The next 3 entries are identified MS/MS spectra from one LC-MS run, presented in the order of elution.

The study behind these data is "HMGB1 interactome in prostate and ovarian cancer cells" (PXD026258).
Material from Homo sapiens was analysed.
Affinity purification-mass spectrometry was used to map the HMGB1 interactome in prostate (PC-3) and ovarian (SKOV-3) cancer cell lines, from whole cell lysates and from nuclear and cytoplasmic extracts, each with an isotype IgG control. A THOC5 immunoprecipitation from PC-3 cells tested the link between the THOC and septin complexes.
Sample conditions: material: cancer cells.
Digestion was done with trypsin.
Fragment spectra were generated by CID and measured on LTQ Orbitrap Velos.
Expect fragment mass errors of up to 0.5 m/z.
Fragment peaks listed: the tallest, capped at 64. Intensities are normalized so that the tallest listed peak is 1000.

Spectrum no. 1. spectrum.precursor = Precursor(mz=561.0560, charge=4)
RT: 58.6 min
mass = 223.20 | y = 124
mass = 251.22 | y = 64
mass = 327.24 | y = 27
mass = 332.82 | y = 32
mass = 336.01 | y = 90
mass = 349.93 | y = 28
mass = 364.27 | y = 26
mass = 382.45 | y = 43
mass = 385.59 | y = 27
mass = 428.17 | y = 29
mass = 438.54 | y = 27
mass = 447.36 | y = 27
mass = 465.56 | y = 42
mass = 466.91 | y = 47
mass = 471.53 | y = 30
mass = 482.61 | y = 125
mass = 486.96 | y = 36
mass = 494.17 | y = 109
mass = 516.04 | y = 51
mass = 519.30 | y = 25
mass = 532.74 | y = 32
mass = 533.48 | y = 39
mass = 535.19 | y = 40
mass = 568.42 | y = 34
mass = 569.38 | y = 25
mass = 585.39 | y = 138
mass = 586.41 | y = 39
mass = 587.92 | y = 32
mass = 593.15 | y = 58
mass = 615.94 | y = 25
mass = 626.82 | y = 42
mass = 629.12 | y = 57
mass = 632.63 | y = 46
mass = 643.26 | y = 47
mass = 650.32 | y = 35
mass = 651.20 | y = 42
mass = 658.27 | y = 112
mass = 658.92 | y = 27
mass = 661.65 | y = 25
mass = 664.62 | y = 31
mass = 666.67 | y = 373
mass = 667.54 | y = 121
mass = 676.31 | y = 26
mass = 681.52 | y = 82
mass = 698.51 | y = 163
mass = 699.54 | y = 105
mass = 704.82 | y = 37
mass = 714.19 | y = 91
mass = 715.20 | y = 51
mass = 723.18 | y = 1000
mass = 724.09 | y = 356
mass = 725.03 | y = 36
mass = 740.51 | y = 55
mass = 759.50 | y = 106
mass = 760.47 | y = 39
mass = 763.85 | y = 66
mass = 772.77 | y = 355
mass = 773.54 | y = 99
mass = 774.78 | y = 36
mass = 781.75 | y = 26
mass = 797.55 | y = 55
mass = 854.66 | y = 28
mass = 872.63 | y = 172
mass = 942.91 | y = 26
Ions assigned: 482.61 -> y12 3+; 585.39 -> b5; 586.41 -> b5 isotope; 666.67 -> y11 2+; 681.52 -> b6-NH3; 698.51 -> b6; 714.19 -> y12-H2O 2+; 723.18 -> y12 2+; 772.77 -> y13 2+; 797.55 -> b7
Matches: {"DKLNNLVLFDKATYDKLCK": "90%"}

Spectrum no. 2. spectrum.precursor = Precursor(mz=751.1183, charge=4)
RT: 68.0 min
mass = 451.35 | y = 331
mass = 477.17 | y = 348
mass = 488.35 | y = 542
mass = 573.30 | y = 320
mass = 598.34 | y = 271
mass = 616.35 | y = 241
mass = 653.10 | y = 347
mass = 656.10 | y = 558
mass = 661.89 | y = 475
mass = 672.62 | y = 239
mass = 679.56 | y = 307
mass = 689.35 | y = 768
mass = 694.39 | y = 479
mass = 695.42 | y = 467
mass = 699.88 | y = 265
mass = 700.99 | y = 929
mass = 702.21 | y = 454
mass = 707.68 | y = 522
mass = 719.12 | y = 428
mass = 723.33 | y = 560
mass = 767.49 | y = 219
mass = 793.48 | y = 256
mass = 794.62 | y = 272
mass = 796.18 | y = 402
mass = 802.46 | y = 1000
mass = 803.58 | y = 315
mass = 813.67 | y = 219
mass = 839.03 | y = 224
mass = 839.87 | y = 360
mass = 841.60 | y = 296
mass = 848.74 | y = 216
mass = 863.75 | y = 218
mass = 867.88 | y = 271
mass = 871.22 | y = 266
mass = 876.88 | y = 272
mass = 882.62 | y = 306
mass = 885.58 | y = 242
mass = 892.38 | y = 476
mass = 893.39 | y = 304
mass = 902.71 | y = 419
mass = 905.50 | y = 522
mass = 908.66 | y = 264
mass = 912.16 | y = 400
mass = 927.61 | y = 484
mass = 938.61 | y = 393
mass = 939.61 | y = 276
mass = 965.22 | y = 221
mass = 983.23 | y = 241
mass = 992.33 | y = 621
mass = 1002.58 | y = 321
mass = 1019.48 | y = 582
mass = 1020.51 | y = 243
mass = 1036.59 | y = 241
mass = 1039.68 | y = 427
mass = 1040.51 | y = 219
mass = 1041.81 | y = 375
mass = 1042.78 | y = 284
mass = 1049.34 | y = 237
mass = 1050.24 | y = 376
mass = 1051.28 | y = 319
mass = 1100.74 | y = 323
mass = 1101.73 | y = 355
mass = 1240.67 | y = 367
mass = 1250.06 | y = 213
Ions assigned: 488.35 -> y4; 573.30 -> b5; 598.34 -> y5-H2O; 616.35 -> y5; 699.88 -> b19 3+; 700.99 -> y18 3+; 802.46 -> y6; 803.58 -> y6 isotope; 813.67 -> b15 2+; 839.03 -> b22 3+; 885.58 -> b8-NH3; 905.50 -> y7; 927.61 -> b17 2+; 983.23 -> b18-H2O 2+; 992.33 -> b18 2+; 1019.48 -> y8; 1020.51 -> y8 isotope; 1049.34 -> b19 2+; 1100.74 -> b20 2+
Matches: {"MKLTVIDTPGFGDHINNENCWQPIMK": "90%"}

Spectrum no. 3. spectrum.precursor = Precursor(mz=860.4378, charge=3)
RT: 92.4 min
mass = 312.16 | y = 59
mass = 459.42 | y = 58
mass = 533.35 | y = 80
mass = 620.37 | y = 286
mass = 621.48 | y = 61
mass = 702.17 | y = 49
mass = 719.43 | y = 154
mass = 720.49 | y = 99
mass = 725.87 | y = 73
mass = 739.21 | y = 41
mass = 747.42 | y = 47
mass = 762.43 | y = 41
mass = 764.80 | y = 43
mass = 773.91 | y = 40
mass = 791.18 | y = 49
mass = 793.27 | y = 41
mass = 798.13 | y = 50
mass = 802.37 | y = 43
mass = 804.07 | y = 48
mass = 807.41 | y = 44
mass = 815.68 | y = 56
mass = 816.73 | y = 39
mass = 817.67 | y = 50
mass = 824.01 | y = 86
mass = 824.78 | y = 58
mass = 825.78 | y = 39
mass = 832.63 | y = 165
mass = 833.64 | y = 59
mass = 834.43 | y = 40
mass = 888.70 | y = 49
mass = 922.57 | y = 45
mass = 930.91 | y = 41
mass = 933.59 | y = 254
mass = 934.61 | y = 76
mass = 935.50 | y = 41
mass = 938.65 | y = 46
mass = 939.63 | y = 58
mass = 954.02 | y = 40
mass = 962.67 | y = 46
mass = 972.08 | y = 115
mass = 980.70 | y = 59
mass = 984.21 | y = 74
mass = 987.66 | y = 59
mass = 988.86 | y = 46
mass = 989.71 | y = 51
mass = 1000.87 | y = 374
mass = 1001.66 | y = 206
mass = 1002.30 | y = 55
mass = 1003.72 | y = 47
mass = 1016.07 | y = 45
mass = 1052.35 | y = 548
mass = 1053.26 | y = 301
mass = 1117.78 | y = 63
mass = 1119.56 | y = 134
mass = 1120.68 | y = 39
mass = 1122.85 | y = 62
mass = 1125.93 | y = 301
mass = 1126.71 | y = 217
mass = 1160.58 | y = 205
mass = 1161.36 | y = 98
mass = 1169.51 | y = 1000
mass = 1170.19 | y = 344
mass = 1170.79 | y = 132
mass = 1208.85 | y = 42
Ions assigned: 312.16 -> b3-H2O; 533.35 -> y4; 620.37 -> y5; 621.48 -> y5 isotope; 719.43 -> y6; 824.01 -> b14 2+; 832.63 -> y7; 833.64 -> y7 isotope; 933.59 -> y8; 934.61 -> y8 isotope; 980.70 -> b17 2+; 1000.87 -> y17 2+; 1052.35 -> y18 2+; 1119.56 -> y9; 1120.68 -> y9 isotope; 1125.93 -> y19 2+; 1160.58 -> y20-NH3 2+ or y20-H2O 2+; 1169.51 -> y20 2+
Matches: {"NQSFCPTVNLDKLWTLVSEQTR": "90%"}